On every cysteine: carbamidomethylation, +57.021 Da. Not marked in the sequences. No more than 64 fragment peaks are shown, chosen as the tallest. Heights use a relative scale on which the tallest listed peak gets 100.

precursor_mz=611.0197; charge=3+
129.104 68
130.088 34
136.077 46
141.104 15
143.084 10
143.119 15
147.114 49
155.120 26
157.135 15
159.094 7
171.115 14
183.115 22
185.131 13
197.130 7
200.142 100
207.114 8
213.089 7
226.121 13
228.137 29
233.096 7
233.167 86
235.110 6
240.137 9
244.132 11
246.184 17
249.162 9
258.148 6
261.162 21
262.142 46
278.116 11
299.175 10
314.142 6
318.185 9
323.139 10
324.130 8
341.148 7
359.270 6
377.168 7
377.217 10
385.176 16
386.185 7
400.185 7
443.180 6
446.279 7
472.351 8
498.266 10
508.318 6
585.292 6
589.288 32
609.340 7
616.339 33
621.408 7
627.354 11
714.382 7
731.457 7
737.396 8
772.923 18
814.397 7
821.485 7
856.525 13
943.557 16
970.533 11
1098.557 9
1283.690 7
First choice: FLGLNDKVSPTADLIVK via the M+1 peak (prob. 0.50) / FLGLN(deam)DKVSPTADLIVK (prob. 0.40)
Deamidation and a 13C precursor both add about 1 Da.
Assignments (first sequence):
129.104	y1-H2O
130.088	y1-NH3
147.114	y1
233.167	a2
246.184	y2
261.162	b2
318.185	b3
359.270	y3
385.176	int(PTAD)
386.185	int(PTAD) isotope
400.185	int(GLND)
472.351	y4
498.266	int(PTADL)
856.525	y8
943.557	y9

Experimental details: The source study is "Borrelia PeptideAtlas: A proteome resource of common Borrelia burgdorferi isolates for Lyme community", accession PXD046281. Derived from Borreliella burgdorferi. Sample details: strain: B31; time: stationary phase; method: Q Exactive.